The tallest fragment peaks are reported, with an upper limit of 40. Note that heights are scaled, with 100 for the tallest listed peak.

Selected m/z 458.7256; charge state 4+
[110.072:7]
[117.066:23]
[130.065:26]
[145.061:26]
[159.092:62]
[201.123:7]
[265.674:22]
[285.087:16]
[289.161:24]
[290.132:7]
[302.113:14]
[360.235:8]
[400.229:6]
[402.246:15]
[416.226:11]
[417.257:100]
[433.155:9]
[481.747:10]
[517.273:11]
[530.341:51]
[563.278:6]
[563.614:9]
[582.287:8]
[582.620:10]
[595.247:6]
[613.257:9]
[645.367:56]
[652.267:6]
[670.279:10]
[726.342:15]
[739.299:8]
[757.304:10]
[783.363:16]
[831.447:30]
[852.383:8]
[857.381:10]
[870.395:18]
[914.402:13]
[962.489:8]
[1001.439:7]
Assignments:
417.257,y4
159.092,imm W
645.367,y6
530.341,y5
831.447,y7
145.061,b2
117.066,a2
265.674,y5++
870.395,b9
302.113,internal WD
416.226,y7++
757.304,b8
582.620,y16+++ isotope
481.747,y8++
433.155,internal MWD
563.614,y15+++ isotope
962.489,y8
739.299,b8-H2O
582.287,y16+++
852.383,b9-H2O
360.235,y3
110.072,imm H
1001.439,b10
563.278,y15+++
400.229,y4-NH3
Putative peptide: SGSSDHSVIMWDIGGRK - 99%
Chemical formula: C77H122N24O26S
Monoisotopic mass: 1830.8683 Da
Error: +2.7 ppm
Matched intensity: 74%
Protein match: WD repeat and FYVE domain-containing protein 2 (WDFY2, Q96P53)
Protein positions: 216-232
Observed mass: 1830.873 Da
Order not fixed by the main ion series: S3-V8, G15-K17

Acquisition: Taxon: Homo sapiens. The spectra were recorded with HCD fragmentation.